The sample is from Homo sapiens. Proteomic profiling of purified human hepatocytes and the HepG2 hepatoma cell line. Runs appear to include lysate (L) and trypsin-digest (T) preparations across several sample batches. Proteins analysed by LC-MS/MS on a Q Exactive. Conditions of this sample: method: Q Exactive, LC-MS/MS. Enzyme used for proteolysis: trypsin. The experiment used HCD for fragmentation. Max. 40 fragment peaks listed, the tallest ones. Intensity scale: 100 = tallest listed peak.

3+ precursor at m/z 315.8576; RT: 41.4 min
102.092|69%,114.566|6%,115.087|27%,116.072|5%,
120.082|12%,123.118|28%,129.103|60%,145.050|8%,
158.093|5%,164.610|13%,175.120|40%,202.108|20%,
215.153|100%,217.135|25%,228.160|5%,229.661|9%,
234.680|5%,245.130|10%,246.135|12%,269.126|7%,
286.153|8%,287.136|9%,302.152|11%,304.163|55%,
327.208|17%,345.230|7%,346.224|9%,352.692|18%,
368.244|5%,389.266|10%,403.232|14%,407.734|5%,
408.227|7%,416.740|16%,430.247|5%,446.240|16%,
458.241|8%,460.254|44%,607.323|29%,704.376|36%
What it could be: {"LKPFGVQ[+0.9840]R": "99%"}
Molecular formula: C44H72N12O11
Monoisotopic mass: 944.5444 Da
Backbone bonds with an ion: 7 of 7
Taxon: Homo sapiens
Matched peaks: 304.163 y2; 460.254 y4; 175.120 y1; 704.376 y6; 607.323 y5; 352.692 y6++; 416.740 y7++; 403.232 y3; 120.082 imm. F; 302.152 int(PFG); 287.136 y2-NH3; 286.153 y2-H2O; 408.227 y7-NH3++; 158.093 y1-NH3; 430.247 int(KPFG)